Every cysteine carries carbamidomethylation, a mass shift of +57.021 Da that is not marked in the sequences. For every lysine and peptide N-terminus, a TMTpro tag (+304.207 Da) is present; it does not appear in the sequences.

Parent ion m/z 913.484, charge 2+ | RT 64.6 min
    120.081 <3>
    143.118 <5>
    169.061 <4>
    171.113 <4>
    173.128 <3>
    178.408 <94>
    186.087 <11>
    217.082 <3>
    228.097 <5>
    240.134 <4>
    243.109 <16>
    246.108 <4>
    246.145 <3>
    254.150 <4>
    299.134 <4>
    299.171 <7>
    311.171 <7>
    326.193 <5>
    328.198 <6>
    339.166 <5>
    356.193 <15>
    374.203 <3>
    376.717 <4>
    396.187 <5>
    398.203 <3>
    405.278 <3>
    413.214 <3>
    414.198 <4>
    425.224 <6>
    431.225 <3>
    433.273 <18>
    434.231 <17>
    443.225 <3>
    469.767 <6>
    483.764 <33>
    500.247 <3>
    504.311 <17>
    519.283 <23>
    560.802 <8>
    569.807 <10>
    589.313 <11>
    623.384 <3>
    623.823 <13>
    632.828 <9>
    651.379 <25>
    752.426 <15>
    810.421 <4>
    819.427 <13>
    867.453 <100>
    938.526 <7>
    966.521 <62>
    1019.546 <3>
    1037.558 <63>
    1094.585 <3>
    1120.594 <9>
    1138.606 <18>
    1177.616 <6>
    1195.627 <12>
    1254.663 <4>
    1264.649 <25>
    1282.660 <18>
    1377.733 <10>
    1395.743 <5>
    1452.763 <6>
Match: QAFTDVATGSLGQGLG (0.99)
Elemental formula: C73[13C]7H129N19[15N]2O27 | Calculated monoisotopic mass: 1824.9542 Da | Share of listed intensity explained: 62% | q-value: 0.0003 | Protein's organism: Homo sapiens | Neutral mass: 1824.953 Da | Termini: one end was not made by the enzyme
Ions assigned:
246.145,y3
374.203,y4
431.225,y5
433.273,b1
504.311,b2
651.379,b3
752.426,b4
867.453,b5
966.521,b6
1037.558,b7
1138.606,b8
1195.627,b9
1282.660,b10
1395.743,b11
1452.763,b12
171.113,y2-H2O
356.193,y4-H2O
414.198,y5-NH3
1019.546,b7-H2O
1120.594,b8-H2O
1177.616,b9-H2O
1264.649,b10-H2O
1377.733,b11-H2O
405.278,a1
623.384,a3
938.526,a6
1254.663,a10
186.087,internal-GQ
217.082,internal-TD
228.097,internal-TGS-H2O
243.109,internal-GQG
246.108,internal-TGS
299.171,internal-LGQ
120.081,imm. F

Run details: The sample was prepared from Homo sapiens. Sample details: strain: HCT116; material: cell lysate; extract: soluble fraction after 48-58 °C heat gradient; multiplexed treatments: water control, O-acetyl-ADP-ribose, ADP-ribose, nicotinamide, NAD, AMP (1 mM each). Protease for the digest: trypsin. Fragmentation by HCD; spectra measured on Orbitrap Fusion Lumos.